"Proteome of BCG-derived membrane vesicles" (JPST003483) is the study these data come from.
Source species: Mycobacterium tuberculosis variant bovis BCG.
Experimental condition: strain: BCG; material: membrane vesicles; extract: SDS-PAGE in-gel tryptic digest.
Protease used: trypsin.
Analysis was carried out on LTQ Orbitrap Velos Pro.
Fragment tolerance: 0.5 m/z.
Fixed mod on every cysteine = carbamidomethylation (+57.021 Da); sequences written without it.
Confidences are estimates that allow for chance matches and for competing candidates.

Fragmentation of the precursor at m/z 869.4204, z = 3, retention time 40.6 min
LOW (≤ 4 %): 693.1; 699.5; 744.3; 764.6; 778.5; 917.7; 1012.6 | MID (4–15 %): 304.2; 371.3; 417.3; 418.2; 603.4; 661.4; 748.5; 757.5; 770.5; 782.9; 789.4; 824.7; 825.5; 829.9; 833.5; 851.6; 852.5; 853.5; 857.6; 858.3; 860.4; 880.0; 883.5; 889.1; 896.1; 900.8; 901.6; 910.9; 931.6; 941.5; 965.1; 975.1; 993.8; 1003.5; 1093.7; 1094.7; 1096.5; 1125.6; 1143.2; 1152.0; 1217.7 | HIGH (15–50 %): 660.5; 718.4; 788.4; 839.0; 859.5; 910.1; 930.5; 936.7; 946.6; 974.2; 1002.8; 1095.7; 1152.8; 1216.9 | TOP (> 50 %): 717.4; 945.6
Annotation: 304.2 y2; 417.3 y3; 603.4 y4; 660.5 y5; 661.4 y5 13C; 717.4 y6; 718.4 y6 13C; 748.5 b14-18^2+; 757.5 b14^2+; 770.5 y7-18; 778.5 b7; 788.4 y7; 789.4 y7 13C; 829.9 b15-18^2+; 833.5 y16^2+; 839.0 b15^2+; 859.5 y8; 860.4 y8 13C; 910.1 b17^2+; 930.5 y9; 931.6 y9 13C; 941.5 b8; 945.6 b18^2+; 965.1 b19-18^2+; 974.2 b19^2+; 1002.8 b20^2+; 1012.6 b9; 1093.7 y10; 1094.7 y10 13C; 1095.7 b21^2+; 1125.6 b10; 1152.0 b22^2+; 1216.9 b23^2+
Interpretation: ELN[+0.9840]GHLLYALGDSEYAAAGGWLER
Estimated probability: 90%
Molecular formula: C117H172N30O38
Calculated monoisotopic mass: 2605.2449 Da
Cleavages seen: 14 of 23
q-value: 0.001
Observed mass: 2605.239 Da